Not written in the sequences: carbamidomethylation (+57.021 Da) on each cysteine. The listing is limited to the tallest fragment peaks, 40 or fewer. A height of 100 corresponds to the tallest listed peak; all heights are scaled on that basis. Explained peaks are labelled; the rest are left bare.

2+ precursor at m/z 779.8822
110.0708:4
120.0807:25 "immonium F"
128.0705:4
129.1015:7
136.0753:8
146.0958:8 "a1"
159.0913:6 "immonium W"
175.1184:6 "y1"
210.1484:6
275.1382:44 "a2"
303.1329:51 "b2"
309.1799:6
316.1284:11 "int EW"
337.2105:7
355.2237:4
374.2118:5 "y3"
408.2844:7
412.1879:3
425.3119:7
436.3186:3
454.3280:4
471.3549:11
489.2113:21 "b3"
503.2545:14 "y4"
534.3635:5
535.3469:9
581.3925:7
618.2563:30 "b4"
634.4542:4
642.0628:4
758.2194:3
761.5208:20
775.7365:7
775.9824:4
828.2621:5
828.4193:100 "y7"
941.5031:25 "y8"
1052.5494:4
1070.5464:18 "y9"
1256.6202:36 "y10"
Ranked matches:
1. [Delta:H(2)C(2)]-FEWELPLDEAQR, probability 85%
2. anything else, probability 15%
Calculated mass: 1557.7464 Da; Mass error: +2.2 ppm; Bonds covered: 7 of 11; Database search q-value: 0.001; Neutral mass: 1557.750 Da; Residues whose order the peaks leave open: F1-E2, P6-D8, A10-Q11

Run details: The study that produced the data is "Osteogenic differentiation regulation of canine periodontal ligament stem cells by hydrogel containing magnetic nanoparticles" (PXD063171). organism=Canis lupus lupus. The study tests whether an injectable silk fibroin hydrogel containing magnetic nanohydroxyapatite and/or osteogenic growth peptide promotes osteogenic differentiation of canine periodontal ligament stem cells. Proteomics of cells cultured with the different hydrogel formulations was used to identify the signalling pathways involved. Sample details: material: periodontal ligament stem cells. Enzymatic digestion was performed using trypsin. The peptides were measured on Q Exactive.